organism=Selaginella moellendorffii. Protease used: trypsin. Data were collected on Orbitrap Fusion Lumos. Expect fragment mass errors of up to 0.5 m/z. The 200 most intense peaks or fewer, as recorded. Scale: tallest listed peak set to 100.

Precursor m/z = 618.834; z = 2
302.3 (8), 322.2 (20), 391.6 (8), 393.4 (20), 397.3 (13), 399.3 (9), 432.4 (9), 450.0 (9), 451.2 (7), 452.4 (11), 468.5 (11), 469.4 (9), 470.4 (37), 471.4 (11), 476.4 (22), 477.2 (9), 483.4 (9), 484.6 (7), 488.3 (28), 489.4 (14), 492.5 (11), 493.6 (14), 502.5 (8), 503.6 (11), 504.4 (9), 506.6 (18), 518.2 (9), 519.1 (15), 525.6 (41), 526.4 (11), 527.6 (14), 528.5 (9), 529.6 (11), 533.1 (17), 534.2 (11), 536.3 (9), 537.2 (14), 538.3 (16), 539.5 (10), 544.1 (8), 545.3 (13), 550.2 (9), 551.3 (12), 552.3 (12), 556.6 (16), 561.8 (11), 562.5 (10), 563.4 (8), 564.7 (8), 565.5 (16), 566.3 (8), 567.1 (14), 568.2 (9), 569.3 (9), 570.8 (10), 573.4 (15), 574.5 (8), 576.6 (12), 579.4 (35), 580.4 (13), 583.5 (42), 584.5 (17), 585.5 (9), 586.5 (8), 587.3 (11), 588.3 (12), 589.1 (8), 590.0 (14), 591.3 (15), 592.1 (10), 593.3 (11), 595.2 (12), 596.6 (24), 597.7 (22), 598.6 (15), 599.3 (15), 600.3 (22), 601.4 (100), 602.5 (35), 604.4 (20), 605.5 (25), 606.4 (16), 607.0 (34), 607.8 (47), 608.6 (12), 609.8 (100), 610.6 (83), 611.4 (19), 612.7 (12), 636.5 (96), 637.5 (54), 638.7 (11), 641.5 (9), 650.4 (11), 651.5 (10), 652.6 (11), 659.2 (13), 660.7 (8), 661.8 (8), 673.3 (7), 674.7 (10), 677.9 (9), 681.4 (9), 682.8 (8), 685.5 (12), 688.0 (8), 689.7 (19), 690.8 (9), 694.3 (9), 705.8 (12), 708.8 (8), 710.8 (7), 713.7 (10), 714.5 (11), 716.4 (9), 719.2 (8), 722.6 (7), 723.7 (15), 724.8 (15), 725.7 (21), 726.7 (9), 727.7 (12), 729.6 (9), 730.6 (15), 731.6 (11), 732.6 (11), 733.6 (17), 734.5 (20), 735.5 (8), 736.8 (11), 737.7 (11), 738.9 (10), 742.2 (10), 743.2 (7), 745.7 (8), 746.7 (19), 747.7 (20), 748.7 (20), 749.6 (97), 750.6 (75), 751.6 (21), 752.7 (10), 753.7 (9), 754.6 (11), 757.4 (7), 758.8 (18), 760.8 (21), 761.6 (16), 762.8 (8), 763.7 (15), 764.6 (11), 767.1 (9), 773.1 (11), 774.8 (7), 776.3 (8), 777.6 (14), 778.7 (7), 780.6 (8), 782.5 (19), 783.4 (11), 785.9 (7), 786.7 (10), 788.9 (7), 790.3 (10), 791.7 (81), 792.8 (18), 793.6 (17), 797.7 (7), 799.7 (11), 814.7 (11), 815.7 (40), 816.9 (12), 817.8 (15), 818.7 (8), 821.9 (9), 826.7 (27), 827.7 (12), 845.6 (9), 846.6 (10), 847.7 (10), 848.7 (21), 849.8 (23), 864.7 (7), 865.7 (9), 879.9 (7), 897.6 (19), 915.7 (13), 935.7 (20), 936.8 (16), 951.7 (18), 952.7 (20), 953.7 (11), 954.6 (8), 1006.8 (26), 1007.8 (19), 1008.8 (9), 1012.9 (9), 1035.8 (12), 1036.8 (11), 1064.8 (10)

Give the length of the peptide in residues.
12 residues.

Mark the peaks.
601.4 -> b6 | 609.8 -> precursor-H2O++ | 749.6 -> y7 | 636.5 -> y6 | 470.4 -> b5-H2O | 602.5 -> b6 iso1 | 579.4 -> y5 | 488.3 -> b5 | 1006.8 -> y10 | 848.7 -> y8 | 322.2 -> y2 | 935.7 -> y9 | 393.4 -> y3 | 1007.8 -> y10 iso1 | 897.6 -> b10-H2O | 580.4 -> y5 iso1 | 492.5 -> y4 | 471.4 -> b5-H2O iso1 | 302.3 -> b3

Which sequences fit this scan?
  TEASVLGSVAFR: 99%